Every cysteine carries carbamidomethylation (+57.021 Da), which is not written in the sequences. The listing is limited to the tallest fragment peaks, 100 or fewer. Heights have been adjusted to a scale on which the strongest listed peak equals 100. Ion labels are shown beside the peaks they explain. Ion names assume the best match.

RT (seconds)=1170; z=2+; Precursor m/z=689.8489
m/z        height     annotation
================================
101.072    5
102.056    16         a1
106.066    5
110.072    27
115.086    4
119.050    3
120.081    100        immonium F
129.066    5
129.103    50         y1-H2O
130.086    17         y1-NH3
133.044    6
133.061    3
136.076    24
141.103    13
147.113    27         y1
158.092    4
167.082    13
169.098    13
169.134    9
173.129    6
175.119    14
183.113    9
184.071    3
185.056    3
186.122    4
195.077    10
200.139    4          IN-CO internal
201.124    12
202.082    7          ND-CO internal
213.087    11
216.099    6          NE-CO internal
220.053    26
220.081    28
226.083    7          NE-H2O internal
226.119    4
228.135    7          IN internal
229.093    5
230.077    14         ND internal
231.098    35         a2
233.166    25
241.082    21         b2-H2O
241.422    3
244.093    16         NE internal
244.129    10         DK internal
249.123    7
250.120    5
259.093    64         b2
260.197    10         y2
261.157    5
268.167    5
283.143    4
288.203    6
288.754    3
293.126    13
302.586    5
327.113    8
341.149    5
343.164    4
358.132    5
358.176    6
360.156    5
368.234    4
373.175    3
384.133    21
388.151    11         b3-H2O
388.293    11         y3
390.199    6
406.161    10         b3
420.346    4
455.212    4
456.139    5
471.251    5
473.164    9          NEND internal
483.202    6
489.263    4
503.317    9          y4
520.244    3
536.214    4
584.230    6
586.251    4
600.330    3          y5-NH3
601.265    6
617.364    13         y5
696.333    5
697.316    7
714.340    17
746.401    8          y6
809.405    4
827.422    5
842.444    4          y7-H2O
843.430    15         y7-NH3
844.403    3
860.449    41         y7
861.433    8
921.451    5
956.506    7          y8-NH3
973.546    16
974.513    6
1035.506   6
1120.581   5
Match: EEFINENDKIK (99%)
Modified residues: none | Calculated monoisotopic mass: 1377.6776 Da | Mass error: +4.1 ppm | Intensity explained: 50% | Bond coverage: 9 of 10 | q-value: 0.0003 | Precursor neutral mass: 1377.683 Da

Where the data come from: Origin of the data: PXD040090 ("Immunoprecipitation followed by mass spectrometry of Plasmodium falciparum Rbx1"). This sample is of Plasmodium falciparum 3D7 origin. Interaction partners of the Plasmodium falciparum RING-box protein Rbx1 were identified by Myc-Trap immunoprecipitation from parasites episomally expressing myc-tagged PfRbx1. Wild type D10 parasites processed the same way served as the control, with three experiments each. Experimental condition: genotype: episomal PfRbx1-myc expression; treatment: Myc-Trap immunoprecipitation; extract: anti-Myc immunoprecipitate eluate. Proteolysis was carried out with trypsin. Fragment spectra were generated by HCD and measured on Q Exactive HF.